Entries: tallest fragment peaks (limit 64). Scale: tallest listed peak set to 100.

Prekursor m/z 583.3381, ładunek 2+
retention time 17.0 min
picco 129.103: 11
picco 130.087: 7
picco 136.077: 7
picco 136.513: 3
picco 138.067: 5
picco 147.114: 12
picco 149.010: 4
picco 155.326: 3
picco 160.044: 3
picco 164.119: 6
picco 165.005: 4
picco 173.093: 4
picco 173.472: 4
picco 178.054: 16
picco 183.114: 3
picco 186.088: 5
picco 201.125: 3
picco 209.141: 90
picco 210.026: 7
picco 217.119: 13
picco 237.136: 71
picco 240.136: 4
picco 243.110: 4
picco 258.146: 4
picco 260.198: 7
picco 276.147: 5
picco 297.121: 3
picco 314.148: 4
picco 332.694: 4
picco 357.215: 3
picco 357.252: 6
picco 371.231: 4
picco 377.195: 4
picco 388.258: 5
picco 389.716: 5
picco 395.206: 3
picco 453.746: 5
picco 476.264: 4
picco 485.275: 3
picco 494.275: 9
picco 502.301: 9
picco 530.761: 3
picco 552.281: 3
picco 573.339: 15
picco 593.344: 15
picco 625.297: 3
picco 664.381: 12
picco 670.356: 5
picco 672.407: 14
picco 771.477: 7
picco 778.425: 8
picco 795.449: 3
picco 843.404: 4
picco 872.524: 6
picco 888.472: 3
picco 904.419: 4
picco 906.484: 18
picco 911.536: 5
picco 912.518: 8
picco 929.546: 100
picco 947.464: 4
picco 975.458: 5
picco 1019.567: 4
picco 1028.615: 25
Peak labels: 147.114 y1 +K, 260.198 y2 +I, 388.258 y3 +Q, 502.301 y4 +N, 573.339 y5 +A, 672.407 y6 +V, 771.477 y7 +V, 872.524 y8 +T, 929.546 y9 +G, 1028.615 y10 +V, 237.136 b2 +HV, 395.206 b4 +GT, 494.275 b5 +V, 593.344 b6 +V, 664.381 b7 +A, 332.694 b7²⁺, 778.425 b8 +N, 389.716 b8²⁺, 906.484 b9 +Q, 453.746 b9²⁺, 1019.567 b10 +I, 129.103 y1-H2O, 130.087 y1-NH3, 371.231 y3-NH3, 485.275 y4-NH3, 911.536 y9-H2O, 912.518 y9-NH3, 276.147 b3-H2O, 377.195 b4-H2O, 476.264 b5-H2O, 888.472 b9-H2O, 209.141 a2, 183.114 int TV-H2O, 186.088 int AN, 201.125 int TV, 240.136 int VGT-H2O, 243.110 int NQ, 258.146 int VGT, 314.148 int ANQ, 357.215 int VGTV
Top hit: HVGTVVANQIK (prob. 99%)
PTMs: none; Precursor error: +0.1 ppm; Share of listed intensity explained: 81%; Cleavages seen: 10 of 10; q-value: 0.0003; Observed mass: 1164.662 Da; Cleavage: one end was not made by the enzyme

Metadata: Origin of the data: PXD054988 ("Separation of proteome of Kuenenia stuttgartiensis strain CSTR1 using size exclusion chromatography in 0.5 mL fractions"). The material is from Candidatus Kuenenia stuttgartensis. Conditions of this sample: run type: fraction series; strain: CSTR1; material: cell extract; extract: size exclusion fraction F3 (0.5 mL); fraction: F3. Protease for the digest: trypsin. Run on Orbitrap Fusion, fragmented with HCD.